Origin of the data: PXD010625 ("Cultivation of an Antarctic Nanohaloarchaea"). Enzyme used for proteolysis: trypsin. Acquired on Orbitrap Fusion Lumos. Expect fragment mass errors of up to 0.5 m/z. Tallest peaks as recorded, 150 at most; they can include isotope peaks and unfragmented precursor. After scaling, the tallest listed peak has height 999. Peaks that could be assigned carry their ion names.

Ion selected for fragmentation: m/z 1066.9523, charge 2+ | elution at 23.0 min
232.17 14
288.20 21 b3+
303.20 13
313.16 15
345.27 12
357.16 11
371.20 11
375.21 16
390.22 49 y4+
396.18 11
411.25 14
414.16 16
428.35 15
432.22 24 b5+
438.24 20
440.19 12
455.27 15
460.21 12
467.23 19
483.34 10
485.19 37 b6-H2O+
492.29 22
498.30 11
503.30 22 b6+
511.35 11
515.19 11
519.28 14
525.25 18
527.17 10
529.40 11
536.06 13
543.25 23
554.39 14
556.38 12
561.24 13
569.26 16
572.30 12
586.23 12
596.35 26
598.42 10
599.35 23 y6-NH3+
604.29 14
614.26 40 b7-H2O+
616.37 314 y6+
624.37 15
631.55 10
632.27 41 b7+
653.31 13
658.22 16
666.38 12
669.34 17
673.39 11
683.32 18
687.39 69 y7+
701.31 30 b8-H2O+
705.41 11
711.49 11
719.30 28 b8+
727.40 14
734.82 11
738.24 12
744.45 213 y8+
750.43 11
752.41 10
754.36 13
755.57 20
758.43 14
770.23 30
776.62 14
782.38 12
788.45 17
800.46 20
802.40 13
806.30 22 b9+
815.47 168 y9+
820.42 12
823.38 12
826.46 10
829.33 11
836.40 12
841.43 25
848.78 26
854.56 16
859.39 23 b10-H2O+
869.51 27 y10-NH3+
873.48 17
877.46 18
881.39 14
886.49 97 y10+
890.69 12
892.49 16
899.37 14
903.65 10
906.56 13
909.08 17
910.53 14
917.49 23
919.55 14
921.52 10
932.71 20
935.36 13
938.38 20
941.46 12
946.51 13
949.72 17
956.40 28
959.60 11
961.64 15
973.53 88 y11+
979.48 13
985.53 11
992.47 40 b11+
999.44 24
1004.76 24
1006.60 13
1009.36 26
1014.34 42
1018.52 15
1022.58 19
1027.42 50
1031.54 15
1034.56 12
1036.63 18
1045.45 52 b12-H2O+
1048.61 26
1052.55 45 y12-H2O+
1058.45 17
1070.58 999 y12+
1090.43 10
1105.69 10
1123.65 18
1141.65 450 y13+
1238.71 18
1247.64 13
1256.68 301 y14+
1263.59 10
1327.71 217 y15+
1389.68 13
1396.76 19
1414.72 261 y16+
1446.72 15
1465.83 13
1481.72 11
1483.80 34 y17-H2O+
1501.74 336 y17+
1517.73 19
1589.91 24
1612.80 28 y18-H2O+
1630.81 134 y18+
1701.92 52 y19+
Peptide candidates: {"GDDGSAESSADAPSAAGAPESAGR": 0.99}
Molecular formula: C82H129N27O40
Theoretical neutral mass: 2131.8890 Da
Share of listed intensity explained: 70%
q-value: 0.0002
Neutral mass: 2131.890 Da